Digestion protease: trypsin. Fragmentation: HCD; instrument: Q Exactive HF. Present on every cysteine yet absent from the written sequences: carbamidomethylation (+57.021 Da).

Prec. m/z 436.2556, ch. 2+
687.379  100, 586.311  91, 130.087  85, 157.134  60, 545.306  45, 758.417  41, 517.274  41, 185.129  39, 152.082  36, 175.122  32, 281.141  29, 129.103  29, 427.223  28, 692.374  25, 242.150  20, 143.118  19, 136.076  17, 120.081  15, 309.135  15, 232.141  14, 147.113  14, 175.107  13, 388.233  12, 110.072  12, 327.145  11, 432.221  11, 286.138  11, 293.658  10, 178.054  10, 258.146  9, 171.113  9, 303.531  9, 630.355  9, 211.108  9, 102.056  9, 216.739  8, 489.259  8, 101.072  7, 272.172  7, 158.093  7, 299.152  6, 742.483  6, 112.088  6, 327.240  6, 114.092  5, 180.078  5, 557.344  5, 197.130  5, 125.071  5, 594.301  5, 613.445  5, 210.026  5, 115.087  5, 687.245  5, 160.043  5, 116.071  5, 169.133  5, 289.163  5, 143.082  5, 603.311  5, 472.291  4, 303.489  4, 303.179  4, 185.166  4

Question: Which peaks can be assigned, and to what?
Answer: Imm-E (102.056); Imm-R-NH3 (112.088); a2 (157.134); y1-NH3 (158.093); b2 (185.129); b3 (242.150); y2 (289.163); y3 (388.233); y4 (517.274); y5 (630.355); y6 (687.379); y7 (758.417)

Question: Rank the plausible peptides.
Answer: LAGIEVNR [secure]

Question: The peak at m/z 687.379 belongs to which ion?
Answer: The ion y6 gives the peak at m/z 687.379; it corresponds to the last 6 residues (GIEVNR), charge 1+.